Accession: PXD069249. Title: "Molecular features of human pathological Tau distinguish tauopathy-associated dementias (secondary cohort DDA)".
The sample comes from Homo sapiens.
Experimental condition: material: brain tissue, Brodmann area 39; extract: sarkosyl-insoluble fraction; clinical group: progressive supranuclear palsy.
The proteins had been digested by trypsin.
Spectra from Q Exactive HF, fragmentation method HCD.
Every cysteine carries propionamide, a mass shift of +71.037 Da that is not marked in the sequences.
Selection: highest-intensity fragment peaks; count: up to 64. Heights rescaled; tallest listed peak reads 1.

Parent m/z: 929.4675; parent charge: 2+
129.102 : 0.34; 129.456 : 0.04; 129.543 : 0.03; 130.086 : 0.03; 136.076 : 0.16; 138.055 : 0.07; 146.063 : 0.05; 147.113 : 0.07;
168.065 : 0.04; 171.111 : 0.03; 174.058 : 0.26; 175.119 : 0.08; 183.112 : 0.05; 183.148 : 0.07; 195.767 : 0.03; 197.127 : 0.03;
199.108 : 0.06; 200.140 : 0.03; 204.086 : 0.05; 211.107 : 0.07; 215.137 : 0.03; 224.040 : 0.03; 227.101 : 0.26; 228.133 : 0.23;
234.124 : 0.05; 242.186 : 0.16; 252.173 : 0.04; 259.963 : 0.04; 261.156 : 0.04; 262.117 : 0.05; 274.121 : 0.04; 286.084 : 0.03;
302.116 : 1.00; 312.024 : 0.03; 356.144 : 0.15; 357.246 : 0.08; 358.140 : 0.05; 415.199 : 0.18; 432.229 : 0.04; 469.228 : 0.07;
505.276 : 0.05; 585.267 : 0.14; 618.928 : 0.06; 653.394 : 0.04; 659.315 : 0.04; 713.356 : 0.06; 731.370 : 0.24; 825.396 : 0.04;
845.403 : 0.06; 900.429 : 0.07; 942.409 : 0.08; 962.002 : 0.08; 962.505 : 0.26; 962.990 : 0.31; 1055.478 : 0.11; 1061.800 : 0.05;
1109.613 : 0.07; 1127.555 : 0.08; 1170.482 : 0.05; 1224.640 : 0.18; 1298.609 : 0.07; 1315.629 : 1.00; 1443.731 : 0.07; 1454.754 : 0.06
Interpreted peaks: 147.113: y1; 261.156: y2; 505.276: y4; 731.370: y6; 845.403: y7; 1315.629: y11; 1443.731: y12; 174.058: b1; 302.116: b2; 415.199: b3; 900.429: b7; 1127.555: b9; 129.102: y1-H2O; 130.086: y1-NH3; 713.356: y6-H2O; 1298.609: y11-NH3; 146.063: a1; 274.121: a2; 199.108: internal PE-CO; 200.140: internal IN-CO; 227.101: internal PE; 228.133: internal IN; 242.186: internal LK; 358.140: internal PME; 585.267: internal PMEIN
Hits: {"[+42.0106]-MQLKPMEINPEMLNK": "99%"}
Modified residues: acetylation on the N-terminus | Chemical formula: C80H136N20O24S3 | Calculated mass: 1856.9198 Da | Precursor error: +0.3 ppm | Intensity explained: 62% | Protein match: Ubiquitin carboxyl-terminal hydrolase isozyme L1 (UCHL1, P09936) | Residues: 1-15 | Taxon: Homo sapiens